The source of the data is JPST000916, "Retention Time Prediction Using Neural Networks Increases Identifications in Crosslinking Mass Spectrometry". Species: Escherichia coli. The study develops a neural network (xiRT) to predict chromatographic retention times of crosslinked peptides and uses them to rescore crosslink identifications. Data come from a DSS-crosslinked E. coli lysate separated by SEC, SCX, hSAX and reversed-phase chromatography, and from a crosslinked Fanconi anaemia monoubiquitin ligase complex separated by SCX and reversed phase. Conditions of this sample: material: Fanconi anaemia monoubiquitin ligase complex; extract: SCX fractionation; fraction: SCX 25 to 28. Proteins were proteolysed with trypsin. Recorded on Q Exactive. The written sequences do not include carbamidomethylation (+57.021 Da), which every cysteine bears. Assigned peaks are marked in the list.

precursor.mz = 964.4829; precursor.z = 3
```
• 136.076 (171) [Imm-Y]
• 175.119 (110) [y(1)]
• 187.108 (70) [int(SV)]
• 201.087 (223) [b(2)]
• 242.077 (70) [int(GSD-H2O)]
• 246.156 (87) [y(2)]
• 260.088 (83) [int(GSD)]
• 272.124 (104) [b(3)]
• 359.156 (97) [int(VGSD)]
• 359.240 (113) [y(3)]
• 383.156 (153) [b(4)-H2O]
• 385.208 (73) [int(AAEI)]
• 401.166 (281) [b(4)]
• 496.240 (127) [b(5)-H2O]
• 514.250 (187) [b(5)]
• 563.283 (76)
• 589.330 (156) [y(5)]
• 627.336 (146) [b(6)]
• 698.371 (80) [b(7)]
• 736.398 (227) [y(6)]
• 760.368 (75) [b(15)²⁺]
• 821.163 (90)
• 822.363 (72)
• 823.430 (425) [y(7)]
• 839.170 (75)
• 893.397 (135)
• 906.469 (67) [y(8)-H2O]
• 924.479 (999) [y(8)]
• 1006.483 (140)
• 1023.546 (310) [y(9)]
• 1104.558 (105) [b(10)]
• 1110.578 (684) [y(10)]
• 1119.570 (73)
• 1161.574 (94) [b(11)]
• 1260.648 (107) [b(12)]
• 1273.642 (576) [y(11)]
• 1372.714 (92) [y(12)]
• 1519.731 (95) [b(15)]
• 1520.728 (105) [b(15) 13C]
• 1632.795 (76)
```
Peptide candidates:
1) EAAEILAKDYGVGSDVYSVTSFTELAR (99%)
Mods: none
Formula: C128H199N31O45
Theoretical neutral mass: 2890.4236 Da
Mass error: +1.1 ppm
Bond coverage: 20 of 26
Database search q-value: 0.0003
Organism: Escherichia coli
Observed mass: 2890.427 Da